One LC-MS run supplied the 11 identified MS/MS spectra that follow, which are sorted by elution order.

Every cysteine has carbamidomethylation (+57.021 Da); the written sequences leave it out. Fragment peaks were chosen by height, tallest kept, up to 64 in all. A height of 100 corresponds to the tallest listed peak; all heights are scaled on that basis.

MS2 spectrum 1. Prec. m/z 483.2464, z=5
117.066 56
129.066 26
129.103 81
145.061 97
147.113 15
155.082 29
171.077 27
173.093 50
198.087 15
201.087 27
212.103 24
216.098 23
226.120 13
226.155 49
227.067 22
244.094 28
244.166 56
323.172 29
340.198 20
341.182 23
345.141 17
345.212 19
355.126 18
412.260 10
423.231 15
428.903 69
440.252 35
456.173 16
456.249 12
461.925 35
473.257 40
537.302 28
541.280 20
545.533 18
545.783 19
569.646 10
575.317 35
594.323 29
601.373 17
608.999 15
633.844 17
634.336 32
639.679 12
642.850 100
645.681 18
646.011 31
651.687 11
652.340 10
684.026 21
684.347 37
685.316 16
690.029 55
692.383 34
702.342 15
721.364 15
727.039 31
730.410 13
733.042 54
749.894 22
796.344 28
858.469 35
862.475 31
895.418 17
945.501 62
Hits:
1. SGAEDQTPKDVPNKSGAEKQTPK (secure)
Share of listed intensity explained: 74%
Labelled peaks:
- y1, 147.113
- y2, 244.166
- y3, 345.212
- y5, 601.373
- y6, 730.410
- y8, 858.469
- y9, 945.501
- y9^2, 473.257
- y10^2, 537.302
- y11^2, 594.323
- y12^2, 642.850
- y12^3, 428.903
- y13^2, 692.383
- y13^3, 461.925
- y14^2, 749.894
- y16^2, 862.475
- y16^3, 575.317
- y17^3, 608.999
- y18^3, 651.687
- y19^3, 690.029
- y20^3, 733.042
- b2, 145.061
- b3, 216.098
- b4, 345.141
- y1-H2O, 129.103
- y2-H2O, 226.155
- y4-NH3, 456.249
- y12-H2O^2, 633.844
- y12-NH3^2, 634.336
- b3-H2O, 198.087
- a2, 117.066
- GA internal, 129.066
- AE-CO internal, 173.093
- AE internal, 201.087
- PN internal, 212.103
- DQ internal, 244.094
- PNK internal, 340.198
- PKD internal, 341.182
- PKDV internal, 440.252

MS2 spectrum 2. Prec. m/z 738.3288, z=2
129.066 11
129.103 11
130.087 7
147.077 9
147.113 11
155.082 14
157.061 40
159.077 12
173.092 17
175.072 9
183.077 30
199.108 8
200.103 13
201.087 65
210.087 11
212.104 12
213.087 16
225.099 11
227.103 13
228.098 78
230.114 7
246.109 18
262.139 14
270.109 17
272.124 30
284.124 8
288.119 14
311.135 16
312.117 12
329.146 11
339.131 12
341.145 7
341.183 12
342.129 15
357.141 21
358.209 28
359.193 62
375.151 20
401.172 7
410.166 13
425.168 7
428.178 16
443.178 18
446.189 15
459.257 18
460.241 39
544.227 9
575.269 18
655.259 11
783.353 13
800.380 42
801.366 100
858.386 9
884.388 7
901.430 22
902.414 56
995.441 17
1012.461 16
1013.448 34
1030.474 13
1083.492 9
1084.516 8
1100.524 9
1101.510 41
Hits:
1. SSAEAQTPEDTPN(+0.98)K (secure)
Share of listed intensity explained: 78%
Labelled peaks:
- y1, 147.113
- y2, 262.139
- y3, 359.193
- y4, 460.241
- y5, 575.269
- y7, 801.366
- y8, 902.414
- y9, 1030.474
- y10, 1101.510
- b2, 175.072
- b3, 246.109
- b4, 375.151
- b5, 446.189
- y1-H2O, 129.103
- y1-NH3, 130.087
- y3-H2O, 341.183
- y7-H2O, 783.353
- y9-H2O, 1012.461
- y9-NH3, 1013.448
- y10-H2O, 1083.492
- b2-H2O, 157.061
- b3-H2O, 228.098
- b4-H2O, 357.141
- b5-H2O, 428.178
- a2, 147.077
- SA internal, 159.077
- AE-CO internal, 173.092
- AE-H2O internal, 183.077
- TP internal, 199.108
- AQ internal, 200.103
- AE internal, 201.087
- QT-H2O internal, 212.104
- PN(+0.98) internal, 213.087
- PE internal, 227.103
- QT internal, 230.114
- SAE-H2O internal, 270.109
- AEA internal, 272.124
- SAE internal, 288.119
- EAQ-H2O internal, 311.135
- EAQ internal, 329.146
- PED internal, 342.129
- TPED internal, 443.178
- PEDTPN(+0.98) internal, 655.259

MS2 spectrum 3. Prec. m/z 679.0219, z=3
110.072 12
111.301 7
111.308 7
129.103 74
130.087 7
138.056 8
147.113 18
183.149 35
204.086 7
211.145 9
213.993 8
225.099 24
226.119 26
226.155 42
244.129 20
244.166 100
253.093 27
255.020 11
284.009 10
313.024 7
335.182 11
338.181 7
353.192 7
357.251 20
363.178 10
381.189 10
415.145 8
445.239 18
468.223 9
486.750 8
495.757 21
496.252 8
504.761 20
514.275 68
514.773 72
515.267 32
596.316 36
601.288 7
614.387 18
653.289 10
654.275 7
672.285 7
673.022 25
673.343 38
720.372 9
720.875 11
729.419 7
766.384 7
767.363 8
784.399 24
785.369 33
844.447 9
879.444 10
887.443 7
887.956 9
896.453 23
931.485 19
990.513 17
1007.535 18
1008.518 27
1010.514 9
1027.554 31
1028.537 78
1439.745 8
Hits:
1. KDHSKPISNPSDN(+0.98)KELPK (secure)
Share of listed intensity explained: 70%
Labelled peaks:
- y1, 147.113
- y2, 244.166
- y3, 357.251
- y5, 614.387
- y6, 729.419
- y7, 844.447
- y8, 931.485
- y9, 1028.537
- y9^2, 514.773
- y13, 1439.745
- y13^2, 720.372
- b2, 244.129
- b3, 381.189
- b4, 468.223
- b5, 596.316
- b9, 1007.535
- b16^2, 896.453
- y1-H2O, 129.103
- y1-NH3, 130.087
- y2-H2O, 226.155
- y9-H2O, 1010.514
- y16-NH3^2, 887.956
- b2-H2O, 226.119
- b3-H2O, 363.178
- b6-H2O^2, 338.181
- b9-NH3, 990.513
- b9-NH3^2, 495.757
- b14-H2O^2, 766.384
- b16-H2O^2, 887.443
- a3, 353.192
- prec-H2O^3, 673.022
- prec-NH3^3, 673.343
- PI-CO internal, 183.149
- PI internal, 211.145
- HS internal, 225.099
- DH internal, 253.093
- PSDN(+0.98)KE internal, 672.285
- imm. H, 110.072
- y13^2 13C, 720.875

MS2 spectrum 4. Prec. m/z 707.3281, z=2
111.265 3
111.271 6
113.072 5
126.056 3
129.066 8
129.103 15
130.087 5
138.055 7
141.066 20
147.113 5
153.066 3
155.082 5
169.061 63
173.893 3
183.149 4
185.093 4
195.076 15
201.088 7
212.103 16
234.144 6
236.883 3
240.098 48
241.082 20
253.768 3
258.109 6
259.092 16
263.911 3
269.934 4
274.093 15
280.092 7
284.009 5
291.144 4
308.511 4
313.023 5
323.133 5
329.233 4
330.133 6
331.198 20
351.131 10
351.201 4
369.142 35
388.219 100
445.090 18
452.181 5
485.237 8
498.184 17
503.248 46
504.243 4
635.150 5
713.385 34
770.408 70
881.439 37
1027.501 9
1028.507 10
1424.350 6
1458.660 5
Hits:
1. (+42.01)-SGAEEQGPIDGPSK (secure)
Share of listed intensity explained: 74%
Labelled peaks:
- y1, 147.113
- y2, 234.144
- y3, 331.198
- y4, 388.219
- y5, 503.248
- y7, 713.385
- y8, 770.408
- y10, 1027.501
- b3, 258.109
- y1-H2O, 129.103
- y1-NH3, 130.087
- y5-H2O, 485.237
- y9-NH3, 881.439
- b2-H2O, 169.061
- b3-H2O, 240.098
- b4-H2O, 369.142
- b5-H2O, 498.184
- GA internal, 129.066
- GP internal, 155.082
- PS internal, 185.093
- AE internal, 201.088
- EE-H2O internal, 241.082
- EE internal, 259.092
- AEE internal, 330.133
- y10 13C, 1028.507

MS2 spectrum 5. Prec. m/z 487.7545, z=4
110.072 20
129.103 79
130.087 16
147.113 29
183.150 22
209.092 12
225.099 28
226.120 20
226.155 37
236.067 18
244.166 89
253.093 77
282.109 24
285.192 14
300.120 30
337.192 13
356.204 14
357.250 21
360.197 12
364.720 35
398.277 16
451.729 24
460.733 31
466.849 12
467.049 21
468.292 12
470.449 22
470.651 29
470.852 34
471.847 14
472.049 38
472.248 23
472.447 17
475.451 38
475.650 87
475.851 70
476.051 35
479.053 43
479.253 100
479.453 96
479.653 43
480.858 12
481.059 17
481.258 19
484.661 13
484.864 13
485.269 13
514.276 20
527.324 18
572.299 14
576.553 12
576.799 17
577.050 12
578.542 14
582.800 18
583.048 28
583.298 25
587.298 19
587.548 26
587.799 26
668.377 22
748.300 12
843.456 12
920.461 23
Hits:
1. (+42.01)-DHSKPISNPSDNKELPK (probable)
Share of listed intensity explained: 20%
Labelled peaks:
- y1, 147.113
- y2, 244.166
- y3, 357.250
- y6^2, 364.720
- y7, 843.456
- y9^2, 514.276
- y1-H2O, 129.103
- y1-NH3, 130.087
- y2-H2O, 226.155
- y6-NH3^2, 356.204
- imm. H, 110.072

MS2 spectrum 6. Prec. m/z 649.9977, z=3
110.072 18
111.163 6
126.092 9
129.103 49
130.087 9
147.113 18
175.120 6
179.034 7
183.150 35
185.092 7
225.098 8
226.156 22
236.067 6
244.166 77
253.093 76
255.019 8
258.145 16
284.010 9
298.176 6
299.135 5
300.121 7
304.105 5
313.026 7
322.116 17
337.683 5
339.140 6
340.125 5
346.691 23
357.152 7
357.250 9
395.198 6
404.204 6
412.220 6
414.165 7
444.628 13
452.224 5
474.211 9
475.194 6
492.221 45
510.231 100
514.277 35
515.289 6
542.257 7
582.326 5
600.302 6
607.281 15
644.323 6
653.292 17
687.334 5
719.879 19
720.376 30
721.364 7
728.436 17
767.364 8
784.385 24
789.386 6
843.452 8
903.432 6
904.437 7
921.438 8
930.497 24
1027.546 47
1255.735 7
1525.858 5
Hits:
1. DHSK(+42.01)PISNPSDNKELPK (secure)
Share of listed intensity explained: 75%
Labelled peaks:
- y1, 147.113
- y2, 244.166
- y3, 357.250
- y6, 728.436
- y7, 843.452
- y8, 930.497
- y9, 1027.546
- y9^2, 514.277
- y13^2, 719.879
- b2, 253.093
- b3, 340.125
- b4, 510.231
- b5, 607.281
- b6, 720.376
- b7^2, 404.204
- b8, 921.438
- y1-H2O, 129.103
- y1-NH3, 130.087
- y2-H2O, 226.156
- b3-H2O, 322.116
- b4-H2O, 492.221
- b7-H2O, 789.386
- b7-H2O^2, 395.198
- b8-H2O, 903.432
- b8-H2O^2, 452.224
- a2, 225.098
- prec-NH3^3, 644.323
- PS internal, 185.092
- SK(+42.01) internal, 258.145
- PIS internal, 298.176
- SNP internal, 299.135
- PSD internal, 300.121
- PISN internal, 412.220
- NPSD internal, 414.165
- PSDNK internal, 542.257
- imm. H, 110.072
- imm. K(ac)-NH3, 126.092
- b8-H2O 13C, 904.437

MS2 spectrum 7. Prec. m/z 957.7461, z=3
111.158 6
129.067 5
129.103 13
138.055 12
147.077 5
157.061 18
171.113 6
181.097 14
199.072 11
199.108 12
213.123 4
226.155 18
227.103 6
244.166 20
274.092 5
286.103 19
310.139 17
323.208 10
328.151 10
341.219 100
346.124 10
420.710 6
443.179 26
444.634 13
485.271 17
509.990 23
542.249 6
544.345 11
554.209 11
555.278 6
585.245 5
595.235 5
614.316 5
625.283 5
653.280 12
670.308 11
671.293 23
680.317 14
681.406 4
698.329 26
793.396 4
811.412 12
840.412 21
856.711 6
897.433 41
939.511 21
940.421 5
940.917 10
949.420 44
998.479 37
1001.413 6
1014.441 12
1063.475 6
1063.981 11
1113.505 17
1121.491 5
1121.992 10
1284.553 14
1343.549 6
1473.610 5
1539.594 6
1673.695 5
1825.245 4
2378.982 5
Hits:
1. SSEPTEDVEPKEAEDDDTGPEEGSPPK (probable)
Share of listed intensity explained: 69%
Labelled peaks:
- y2, 244.166
- y3, 341.219
- y3^2, 171.113
- y5, 485.271
- y6, 614.316
- y8, 840.412
- y8^2, 420.710
- y9, 897.433
- y10, 998.479
- y11, 1113.505
- y13, 1343.549
- y18^2, 949.420
- y20^2, 1063.475
- y24^2, 1284.553
- y24^3, 856.711
- y1-H2O, 129.103
- y2-H2O, 226.155
- y3-H2O, 323.208
- y18-H2O^2, 940.421
- b2-H2O, 157.061
- b3-H2O, 286.103
- a2, 147.077
- PT-H2O internal, 181.097
- PT internal, 199.108
- EP internal, 227.103
- EPT-H2O internal, 310.139
- EPT internal, 328.151
- TED internal, 346.124
- PTED internal, 443.179
- PTEDV internal, 542.249
- PKEAE internal, 555.278
- PKEAED internal, 670.308
- PTEDVE internal, 671.293
- y18-H2O^2 13C, 940.917
- y20^2 13C, 1063.981

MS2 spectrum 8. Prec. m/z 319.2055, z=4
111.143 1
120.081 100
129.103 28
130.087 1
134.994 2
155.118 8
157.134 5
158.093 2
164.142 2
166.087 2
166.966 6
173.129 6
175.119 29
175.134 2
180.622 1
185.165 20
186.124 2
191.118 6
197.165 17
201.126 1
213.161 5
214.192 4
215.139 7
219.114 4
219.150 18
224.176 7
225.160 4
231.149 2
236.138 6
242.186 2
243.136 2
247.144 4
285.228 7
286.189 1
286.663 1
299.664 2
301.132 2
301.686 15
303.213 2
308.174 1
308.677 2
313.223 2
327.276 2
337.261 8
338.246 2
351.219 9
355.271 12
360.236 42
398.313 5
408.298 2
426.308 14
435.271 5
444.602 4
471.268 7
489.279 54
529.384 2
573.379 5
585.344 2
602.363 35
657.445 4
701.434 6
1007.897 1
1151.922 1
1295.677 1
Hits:
1. KIIAFVLEGKR (secure)
Share of listed intensity explained: 79%
Labelled peaks:
- y1, 175.119
- y2, 303.213
- y3, 360.236
- y3^2, 180.622
- y4, 489.279
- y5, 602.363
- y5^2, 301.686
- y6, 701.434
- y6^2, 351.219
- b2, 242.186
- b3, 355.271
- b4, 426.308
- b5, 573.379
- y1-NH3, 158.093
- y2-NH3, 286.189
- y4-H2O, 471.268
- y4-H2O^2, 236.138
- b2-H2O, 224.176
- b2-NH3, 225.160
- b3-H2O, 337.261
- b3-NH3, 338.246
- b4-H2O, 408.298
- a2, 214.192
- a3, 327.276
- a4, 398.313
- VL-CO internal, 185.165
- GK internal, 186.124
- AF-CO internal, 191.118
- VL internal, 213.161
- LE-CO internal, 215.139
- AF internal, 219.114
- FV-CO internal, 219.150
- LE internal, 243.136
- FV internal, 247.144
- imm. F, 120.081

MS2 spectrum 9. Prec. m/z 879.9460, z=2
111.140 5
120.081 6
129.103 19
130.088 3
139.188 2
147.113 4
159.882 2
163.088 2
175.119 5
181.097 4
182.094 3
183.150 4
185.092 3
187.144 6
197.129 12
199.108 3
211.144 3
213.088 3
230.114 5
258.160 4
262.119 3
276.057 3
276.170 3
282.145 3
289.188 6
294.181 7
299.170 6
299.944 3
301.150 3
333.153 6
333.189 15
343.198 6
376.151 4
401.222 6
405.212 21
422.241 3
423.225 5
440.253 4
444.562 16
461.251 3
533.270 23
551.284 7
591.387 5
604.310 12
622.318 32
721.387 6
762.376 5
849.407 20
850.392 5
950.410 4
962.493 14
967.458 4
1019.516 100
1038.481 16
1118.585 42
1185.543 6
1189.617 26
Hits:
1. EPLTQAVGLSTQAEGTR picked at isotope +1 (probable)
Share of listed intensity explained: 62%
Labelled peaks:
- y1, 175.119
- y2, 276.170
- y3, 333.189
- y5, 533.270
- y7, 762.376
- y8, 849.407
- y9, 962.493
- y10, 1019.516
- y11, 1118.585
- y12, 1189.617
- y2-H2O, 258.160
- b4-H2O, 423.225
- b5-H2O, 551.284
- b6-H2O, 622.318
- b7-H2O, 721.387
- a2, 199.108
- PL-CO internal, 183.150
- PL internal, 211.144
- TQ internal, 230.114
- QAV internal, 299.170
- TQA internal, 301.150
- LTQ internal, 343.198
- PLTQ internal, 440.253

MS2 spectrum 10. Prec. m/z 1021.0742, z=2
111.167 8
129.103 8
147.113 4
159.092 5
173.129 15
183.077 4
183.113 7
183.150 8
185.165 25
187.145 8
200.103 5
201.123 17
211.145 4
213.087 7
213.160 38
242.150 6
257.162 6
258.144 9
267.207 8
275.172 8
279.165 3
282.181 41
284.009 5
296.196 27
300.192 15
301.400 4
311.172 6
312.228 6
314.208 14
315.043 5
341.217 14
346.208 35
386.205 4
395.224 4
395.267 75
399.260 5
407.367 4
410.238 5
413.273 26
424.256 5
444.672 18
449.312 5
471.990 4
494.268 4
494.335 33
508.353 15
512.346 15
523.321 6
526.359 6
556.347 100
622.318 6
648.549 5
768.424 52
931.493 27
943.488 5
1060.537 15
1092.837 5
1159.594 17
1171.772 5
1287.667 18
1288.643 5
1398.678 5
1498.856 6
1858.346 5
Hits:
1. VLVTVIQGAVEYPDPIAQK picked at isotope +1 (probable)
Share of listed intensity explained: 80%
Labelled peaks:
- y1, 147.113
- y2, 275.172
- y3, 346.208
- y5, 556.347
- y7, 768.424
- y8, 931.493
- y9, 1060.537
- y10, 1159.594
- y12, 1287.667
- b2, 213.160
- b3, 312.228
- b4, 413.273
- b5, 512.346
- y1-H2O, 129.103
- y2-H2O, 257.162
- y2-NH3, 258.144
- y13-NH3, 1398.678
- b4-H2O, 395.267
- b5-H2O, 494.335
- a2, 185.165
- VT-CO internal, 173.129
- VT-H2O internal, 183.113
- PI-CO internal, 183.150
- AQ internal, 200.103
- VT internal, 201.123
- PI internal, 211.145
- PD internal, 213.087
- IQ internal, 242.150
- PIA internal, 282.181
- LVT-H2O internal, 296.196
- VTV internal, 300.192
- LVT internal, 314.208
- VIQ internal, 341.217
- PIAQ internal, 410.238
- PDPIAQ internal, 622.318

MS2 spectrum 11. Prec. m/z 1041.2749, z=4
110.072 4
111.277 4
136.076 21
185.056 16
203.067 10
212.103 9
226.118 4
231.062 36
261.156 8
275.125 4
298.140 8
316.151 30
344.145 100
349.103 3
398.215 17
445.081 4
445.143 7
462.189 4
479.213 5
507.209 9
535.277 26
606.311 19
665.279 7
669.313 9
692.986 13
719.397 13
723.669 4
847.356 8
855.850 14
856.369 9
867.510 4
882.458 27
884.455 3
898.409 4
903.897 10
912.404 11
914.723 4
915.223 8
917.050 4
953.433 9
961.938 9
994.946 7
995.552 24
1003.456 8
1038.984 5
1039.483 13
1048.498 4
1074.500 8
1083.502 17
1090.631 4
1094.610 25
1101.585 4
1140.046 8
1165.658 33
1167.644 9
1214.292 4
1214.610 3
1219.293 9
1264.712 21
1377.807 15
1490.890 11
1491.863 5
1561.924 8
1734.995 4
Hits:
1. DDLYPNGSGNGSAESSHFFAYLVTAAILVAVLYIAHHNK (secure)
Share of listed intensity explained: 65%
Labelled peaks:
- y2, 261.156
- y3, 398.215
- y4, 535.277
- y5, 606.311
- y6, 719.397
- y7, 882.458
- y8, 995.552
- y9, 1094.610
- y10, 1165.658
- y11, 1264.712
- y12, 1377.807
- y13, 1490.890
- y14, 1561.924
- y16^2, 867.510
- y17^2, 917.050
- y20^2, 1090.631
- y35^3, 1219.293
- b2, 231.062
- b3, 344.145
- b4, 507.209
- a2, 203.067
- a3, 316.151
- a4, 479.213
- PN internal, 212.103
- HH internal, 275.125
- imm. H, 110.072
- imm. Y, 136.076

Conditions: The biological source of the sample is Homo sapiens. Protease: trypsin. The peptide ions were fragmented by HCD.